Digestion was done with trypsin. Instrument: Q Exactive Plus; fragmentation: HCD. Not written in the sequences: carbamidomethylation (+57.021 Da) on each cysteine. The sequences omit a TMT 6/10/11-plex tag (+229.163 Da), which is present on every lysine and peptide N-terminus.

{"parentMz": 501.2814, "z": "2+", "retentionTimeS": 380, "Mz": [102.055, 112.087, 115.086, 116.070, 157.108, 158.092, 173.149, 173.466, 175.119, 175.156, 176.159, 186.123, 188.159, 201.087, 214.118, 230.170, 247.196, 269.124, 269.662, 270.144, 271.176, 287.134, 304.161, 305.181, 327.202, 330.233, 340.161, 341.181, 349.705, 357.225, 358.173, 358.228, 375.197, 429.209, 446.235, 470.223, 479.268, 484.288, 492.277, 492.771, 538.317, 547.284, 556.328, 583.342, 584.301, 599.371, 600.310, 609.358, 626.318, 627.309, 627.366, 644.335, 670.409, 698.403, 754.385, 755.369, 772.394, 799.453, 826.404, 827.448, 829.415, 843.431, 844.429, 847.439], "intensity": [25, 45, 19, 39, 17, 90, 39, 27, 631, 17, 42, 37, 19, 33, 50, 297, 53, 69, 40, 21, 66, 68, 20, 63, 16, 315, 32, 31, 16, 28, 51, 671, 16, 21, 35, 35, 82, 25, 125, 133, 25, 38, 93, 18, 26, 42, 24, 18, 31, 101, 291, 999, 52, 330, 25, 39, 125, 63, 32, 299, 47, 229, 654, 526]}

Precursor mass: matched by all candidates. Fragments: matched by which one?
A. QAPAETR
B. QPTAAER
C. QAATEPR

Which one? B, QPTAAER.

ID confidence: very strong
Identified fragments: imm. E 102.055 | imm. R-NH3 112.087 | y1-H2O 157.108 | y1-NH3 158.092 | y1 175.119 | AE internal 201.087 | tag ion 230.170 | PTA internal 270.144 | y2-NH3 287.134 | y2 304.161 | a1 330.233 | PTAA internal 341.181 | y3-NH3 358.173 | b1 358.228 | y3 375.197 | y4-NH3 429.209 | y4 446.235 | PTAAE internal 470.223 | parent-H2O(2+) 492.277 | parent-NH3(2+) 492.771 | b3-H2O 538.317 | y5 547.284 | b3 556.328 | a4 599.371 | b4-H2O 609.358 | y6-NH3 627.309 | b4 627.366 | y6 644.335 | a5 670.409 | b5 698.403 | a6 799.453 | b6 827.448